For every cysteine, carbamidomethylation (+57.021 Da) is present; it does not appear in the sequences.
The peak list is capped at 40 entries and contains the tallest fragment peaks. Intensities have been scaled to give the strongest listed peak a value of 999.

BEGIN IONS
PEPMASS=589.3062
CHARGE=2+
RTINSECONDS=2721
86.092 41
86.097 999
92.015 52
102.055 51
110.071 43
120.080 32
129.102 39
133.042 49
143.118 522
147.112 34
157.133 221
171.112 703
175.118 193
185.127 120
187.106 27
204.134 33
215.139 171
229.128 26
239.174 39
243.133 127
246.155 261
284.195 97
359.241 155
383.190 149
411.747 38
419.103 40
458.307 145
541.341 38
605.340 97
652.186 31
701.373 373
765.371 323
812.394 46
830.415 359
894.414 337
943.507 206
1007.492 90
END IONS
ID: VALECM(+15.99)VLAR (almost certain)
Mods: oxidation on M6
Calculated mass: 1176.5995 Da
Mass error: -1.4 ppm
Taxon: Phaeocystis antarctica
Matched peaks: 86.097 [imm. L/I] | 102.055 [imm. E] | 133.042 [imm. C(cam)] | 143.118 [a2] | 157.133 [int. AL-CO] | 171.112 [b2] | 175.118 [y1] | 185.127 [int. AL] | 215.139 [int. LE-CO] | 229.128 [y2-NH3] | 243.133 [int. LE] | 246.155 [y2] | 284.195 [b3] | 359.241 [y3] | 383.190 [y6++] | 458.307 [y4] | 541.341 [y5-CH4SO] | 605.340 [y5] | 701.373 [y6-CH4SO] | 765.371 [y6] | 830.415 [y7-CH4SO] | 894.414 [y7] | 1007.492 [y8]

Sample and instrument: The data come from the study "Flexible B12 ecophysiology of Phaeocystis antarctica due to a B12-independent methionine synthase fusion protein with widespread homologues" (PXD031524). The biological source of the sample is Phaeocystis antarctica. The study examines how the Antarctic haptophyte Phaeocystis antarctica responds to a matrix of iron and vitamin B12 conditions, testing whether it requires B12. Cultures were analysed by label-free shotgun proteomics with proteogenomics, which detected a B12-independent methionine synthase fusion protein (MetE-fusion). Enzyme: trypsin. Acquired on Q Exactive.